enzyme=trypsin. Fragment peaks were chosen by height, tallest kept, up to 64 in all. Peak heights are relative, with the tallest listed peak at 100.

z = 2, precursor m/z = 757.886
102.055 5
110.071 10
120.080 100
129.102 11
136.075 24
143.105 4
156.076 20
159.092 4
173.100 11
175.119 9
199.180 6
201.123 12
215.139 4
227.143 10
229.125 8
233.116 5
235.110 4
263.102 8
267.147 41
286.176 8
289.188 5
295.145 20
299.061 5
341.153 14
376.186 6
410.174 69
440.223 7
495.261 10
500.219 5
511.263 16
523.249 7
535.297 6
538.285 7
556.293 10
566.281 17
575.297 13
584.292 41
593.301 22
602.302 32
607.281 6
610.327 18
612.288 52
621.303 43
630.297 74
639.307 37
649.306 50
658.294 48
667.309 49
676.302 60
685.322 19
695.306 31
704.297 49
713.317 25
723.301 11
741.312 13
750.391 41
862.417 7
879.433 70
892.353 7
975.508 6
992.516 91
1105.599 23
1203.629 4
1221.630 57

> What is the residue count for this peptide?
Length: 12 residues.

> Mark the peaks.
y1 +R	175.119
y4 +FNV	535.297
y6 +TN	750.391
y7 +E	879.433
y7++	440.223
y8 +L	992.516
y9 +I	1105.599
b2 +FF	295.145
b3 +D	410.174
b4 +I	523.249
y7-NH3	862.417
y10-NH3++	602.302
a2	267.147
a4	495.261
int FDI	376.186
Imm-E	102.055
Imm-F	120.080

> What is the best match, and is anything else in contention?
FFDILETNFNVR - confident

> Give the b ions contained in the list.
b2, b3 and b4.

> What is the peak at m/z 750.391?
Assignment for m/z 750.391: y6, i.e. the last 6 residues (TNFNVR), charge 1+.

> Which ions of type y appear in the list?
y1, y4, y6, y7, y8 and y9.

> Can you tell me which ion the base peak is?
Ion: Imm-F. m/z: 120.080. Corresponds to the immonium ion of phenylalanine.